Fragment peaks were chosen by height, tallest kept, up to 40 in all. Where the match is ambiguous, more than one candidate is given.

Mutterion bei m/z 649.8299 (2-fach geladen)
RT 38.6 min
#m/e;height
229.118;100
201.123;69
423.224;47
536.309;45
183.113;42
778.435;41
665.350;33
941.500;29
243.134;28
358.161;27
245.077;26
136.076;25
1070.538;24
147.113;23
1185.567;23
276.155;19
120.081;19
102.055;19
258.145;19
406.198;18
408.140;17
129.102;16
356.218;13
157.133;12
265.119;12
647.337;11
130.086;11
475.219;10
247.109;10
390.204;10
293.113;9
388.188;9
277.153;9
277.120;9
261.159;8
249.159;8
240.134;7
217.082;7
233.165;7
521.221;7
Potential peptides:
- LDEYLELFEK 99%
Molecular formula: C61H91N11O20
Monoisotopic mass: 1297.6442 Da
Precursor mass error: +0.8 ppm
Explained intensity: 90%
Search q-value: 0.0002
Neutral mass: 1297.645 Da
Fragment matches: y1 at 147.113, y2 at 276.155, y3 at 423.224, y4 at 536.309, y5 at 665.350, y6 at 778.435, y7 at 941.500, y8 at 1070.538, y9 at 1185.567, b2 at 229.118, b3 at 358.161, b4 at 521.221, y1-H2O at 129.102, y1-NH3 at 130.086, y2-H2O at 258.145, y3-NH3 at 406.198, y5-H2O at 647.337, a2 at 201.123, int(DE-CO) at 217.082, int(LF-CO) at 233.165, int(LE) at 243.134, int(DE) at 245.077, int(YL-CO) at 249.159, int(LF) at 261.159, int(EY-CO) at 265.119, int(FE) at 277.120, int(YL) at 277.153, int(EY) at 293.113, int(LEL) at 356.218, int(ELF) at 390.204, int(DEY) at 408.140, imm E at 102.055, imm F at 120.081, imm Y at 136.076

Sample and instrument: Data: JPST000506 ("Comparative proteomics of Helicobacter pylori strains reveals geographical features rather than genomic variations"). Conditions of this sample: organism: Helicobacter pylori. Cleaved with trypsin.